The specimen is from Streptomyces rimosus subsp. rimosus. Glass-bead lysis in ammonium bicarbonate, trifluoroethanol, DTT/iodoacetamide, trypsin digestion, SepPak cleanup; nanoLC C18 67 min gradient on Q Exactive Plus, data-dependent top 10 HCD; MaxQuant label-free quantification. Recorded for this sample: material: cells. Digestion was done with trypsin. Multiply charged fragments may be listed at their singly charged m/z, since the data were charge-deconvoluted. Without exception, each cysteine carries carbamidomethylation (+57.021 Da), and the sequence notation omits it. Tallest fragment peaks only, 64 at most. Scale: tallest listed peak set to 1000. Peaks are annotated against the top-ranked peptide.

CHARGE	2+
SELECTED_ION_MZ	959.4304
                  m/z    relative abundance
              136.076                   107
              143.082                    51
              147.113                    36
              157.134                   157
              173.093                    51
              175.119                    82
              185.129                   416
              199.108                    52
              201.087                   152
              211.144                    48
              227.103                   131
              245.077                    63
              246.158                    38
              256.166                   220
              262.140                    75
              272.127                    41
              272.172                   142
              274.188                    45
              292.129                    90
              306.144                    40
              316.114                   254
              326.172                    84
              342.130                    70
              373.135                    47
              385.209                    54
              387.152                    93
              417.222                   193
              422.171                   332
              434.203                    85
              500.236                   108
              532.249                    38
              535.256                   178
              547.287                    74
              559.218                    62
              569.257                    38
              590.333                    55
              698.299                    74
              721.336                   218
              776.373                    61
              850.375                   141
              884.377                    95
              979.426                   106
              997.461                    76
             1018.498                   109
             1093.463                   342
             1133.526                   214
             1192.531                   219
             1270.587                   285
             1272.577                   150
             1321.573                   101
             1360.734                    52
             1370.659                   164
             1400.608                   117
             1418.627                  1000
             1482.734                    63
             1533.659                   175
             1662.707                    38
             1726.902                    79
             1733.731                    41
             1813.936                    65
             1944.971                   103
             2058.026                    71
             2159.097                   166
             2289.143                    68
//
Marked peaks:
y1 147.113
y2 262.140
y3 422.171
y4 535.256
y5 721.336
y6 850.375
y7 979.426
y8 1093.463
y9 1192.531
y10 1321.573
y11 1418.627
y12 1533.659
y13 1662.707
y14 1733.731
b2 185.129
b3 256.166
b4 385.209
b5 500.236
y11-H2O 1400.608
a2 157.134
int AA 143.082
int AE-CO 173.093
int PE-CO 199.108
int AE 201.087
int PE 227.103
int ED 245.077
int AAE 272.127
int AED 316.114
int PEV 326.172
int EDP 342.130
int NEE 373.135
int AAED 387.152
int NEEW 559.218
int PEVNE 569.257
int PEVNEE 698.299
Best match: LAAEDPEVNEEWICDK (prob. 99%)
Modified residues: only the fixed ones; Precursor error: +0.0 ppm; Matched intensity: 65%; Bonds covered: 14 of 15; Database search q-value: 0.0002; Protein: NADH-quinone oxidoreductase (nqo5, A0ABY3Z3B9); Position in protein: 267-282; Taxon: Streptomyces rimosus